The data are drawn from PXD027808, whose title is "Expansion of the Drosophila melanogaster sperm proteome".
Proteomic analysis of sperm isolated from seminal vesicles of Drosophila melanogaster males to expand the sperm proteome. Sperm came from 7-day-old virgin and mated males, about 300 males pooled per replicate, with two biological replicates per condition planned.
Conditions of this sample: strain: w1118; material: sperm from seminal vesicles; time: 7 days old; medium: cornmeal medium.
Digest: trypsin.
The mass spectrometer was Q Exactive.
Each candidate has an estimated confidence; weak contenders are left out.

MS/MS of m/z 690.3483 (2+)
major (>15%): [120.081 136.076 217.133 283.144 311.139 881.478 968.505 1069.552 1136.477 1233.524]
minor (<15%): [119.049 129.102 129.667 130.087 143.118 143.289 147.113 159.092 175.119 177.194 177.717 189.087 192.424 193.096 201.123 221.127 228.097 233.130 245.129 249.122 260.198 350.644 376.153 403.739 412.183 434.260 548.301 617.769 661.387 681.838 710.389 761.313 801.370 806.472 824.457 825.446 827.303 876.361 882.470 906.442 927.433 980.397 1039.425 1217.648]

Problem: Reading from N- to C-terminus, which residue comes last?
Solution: K (lysine).

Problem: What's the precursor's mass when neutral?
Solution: That works out to 1378.682 Da: (m/z − 1.00728) × 2.

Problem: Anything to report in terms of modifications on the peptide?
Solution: No, none.

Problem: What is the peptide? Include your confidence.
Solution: YFTSGYINSSLK
Confidence in the match: 99%

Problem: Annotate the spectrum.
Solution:
- y1, 147.113
- y2, 260.198
- y4, 434.260
- y5, 548.301
- y6, 661.387
- y7, 824.457
- y8, 881.478
- y9, 968.505
- y10, 1069.552
- b2, 311.139
- b3, 412.183
- y1-H2O, 129.102
- y1-NH3, 130.087
- a2, 283.144
- parent-NH3(2+), 681.838
- TS internal, 189.087
- SL internal, 201.123
- FT-CO internal, 221.127
- FT internal, 249.122
- immonium F, 120.081
- immonium Y, 136.076
Probably co-isolated: FPPYDQC[+57.0215]YYK/2 at m/z 690.80, with b2 245.129, y6 876.361, y7 1039.425, y8 1136.477, y9 1233.524